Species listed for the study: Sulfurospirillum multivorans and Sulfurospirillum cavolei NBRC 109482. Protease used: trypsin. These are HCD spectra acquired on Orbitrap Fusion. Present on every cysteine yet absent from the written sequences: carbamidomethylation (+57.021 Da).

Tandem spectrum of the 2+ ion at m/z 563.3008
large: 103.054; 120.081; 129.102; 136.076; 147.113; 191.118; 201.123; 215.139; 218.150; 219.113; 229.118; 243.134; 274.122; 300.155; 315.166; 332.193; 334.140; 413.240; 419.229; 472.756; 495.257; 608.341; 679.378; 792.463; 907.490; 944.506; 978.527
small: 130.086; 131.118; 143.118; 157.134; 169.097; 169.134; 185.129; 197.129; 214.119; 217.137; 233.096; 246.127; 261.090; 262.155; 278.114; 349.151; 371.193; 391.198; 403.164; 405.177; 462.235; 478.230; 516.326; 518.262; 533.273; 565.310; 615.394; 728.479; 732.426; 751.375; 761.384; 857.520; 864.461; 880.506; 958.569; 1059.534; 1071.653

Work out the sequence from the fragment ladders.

The 2+ precursor ion, m/z 563.3008, has neutral mass 1124.587 Da.

y series, read from the C-terminus, starting from water plus a proton (19.018):
y1 147.113: +128.095 = K
y2 218.150: +71.037 = A
y3 332.193: +114.043 = N
y4 495.257: +163.064 = Y
y5 608.341: +113.084 = L/I
y6 679.378: +71.037 = A
y7 792.463: +113.085 = L/I
y8 907.490: +115.027 = D
y9 978.527: +71.037 = A
Final y -> MH+: 147.07 = F

The b series is read from the N-terminus and starts from a proton (1.007):
b2 219.113: +218.106 = a gap consistent with A + F
b3 334.140: +115.027 = D
b5 518.262: +184.122 = a gap consistent with A + L/I

The spectrum is assigned to FADIALYNAK, calculated mass 1124.587 Da. The steps do not tell L from I, so the letters chosen there are not shown by the ladders.

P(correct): 0.99
Labelled peaks:
334.140 b3
679.378 y6
191.118 a2
907.490 y8
219.113 b2
120.081 imm. F
495.257 y4
608.341 y5
332.193 y3
201.123 y2-NH3
792.463 y7
978.527 y9
300.155 internal ADI
129.102 y1-H2O
136.076 imm. Y
147.113 y1
315.166 y3-NH3
229.118 internal DI
218.150 y2
413.240 internal DIAL
278.114 internal YN
478.230 y4-NH3
462.235 internal ALYN
185.129 internal IA
371.193 internal ADIA
130.086 y1-NH3
157.134 internal IA-CO
391.198 internal LYN
349.151 internal YNA
518.262 b5